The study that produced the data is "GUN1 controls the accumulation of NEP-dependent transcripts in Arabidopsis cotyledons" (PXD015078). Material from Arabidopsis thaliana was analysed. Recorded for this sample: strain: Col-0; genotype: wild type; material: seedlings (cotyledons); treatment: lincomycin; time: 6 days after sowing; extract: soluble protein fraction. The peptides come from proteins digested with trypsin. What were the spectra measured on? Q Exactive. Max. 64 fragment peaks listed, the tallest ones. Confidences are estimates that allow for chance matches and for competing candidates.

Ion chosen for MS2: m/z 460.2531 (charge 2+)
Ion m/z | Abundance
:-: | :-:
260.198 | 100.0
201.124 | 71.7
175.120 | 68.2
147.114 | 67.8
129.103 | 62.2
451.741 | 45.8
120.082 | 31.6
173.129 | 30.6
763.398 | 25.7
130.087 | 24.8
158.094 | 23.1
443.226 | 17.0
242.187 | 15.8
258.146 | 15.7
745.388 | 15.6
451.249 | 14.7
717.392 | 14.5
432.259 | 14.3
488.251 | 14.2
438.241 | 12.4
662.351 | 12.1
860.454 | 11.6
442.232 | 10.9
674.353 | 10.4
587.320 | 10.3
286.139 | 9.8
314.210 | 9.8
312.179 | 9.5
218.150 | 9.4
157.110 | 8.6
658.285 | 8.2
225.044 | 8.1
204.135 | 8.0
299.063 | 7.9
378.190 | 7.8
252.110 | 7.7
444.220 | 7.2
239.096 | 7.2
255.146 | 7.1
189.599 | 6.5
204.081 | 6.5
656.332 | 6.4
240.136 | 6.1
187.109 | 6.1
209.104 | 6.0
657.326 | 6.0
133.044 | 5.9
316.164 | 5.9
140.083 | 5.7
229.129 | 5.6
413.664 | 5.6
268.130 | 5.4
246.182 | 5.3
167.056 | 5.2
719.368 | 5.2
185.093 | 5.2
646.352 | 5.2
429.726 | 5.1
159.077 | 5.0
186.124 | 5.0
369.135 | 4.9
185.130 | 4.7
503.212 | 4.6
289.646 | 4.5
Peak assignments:
175.120 y1
451.741 precursor-NH3²⁺
763.398 y7
158.094 y1-NH3
258.146 internal VSA
745.388 b7
451.249 precursor-H2O²⁺
717.392 a7
432.259 y4
488.251 b4
662.351 y6
674.353 b6
587.320 b5
157.110 y1-H2O
240.136 internal VSA-H2O
657.326 b6-NH3
316.164 y3-NH3
229.129 y2-NH3
646.352 a6
Peptide call: RTTEVSAR - 0.99
Monoisotopic mass: 918.4883 Da
Precursor mass error: +3.6 ppm
Cleavages seen: 6 of 7
Order taken from the database: T3-E4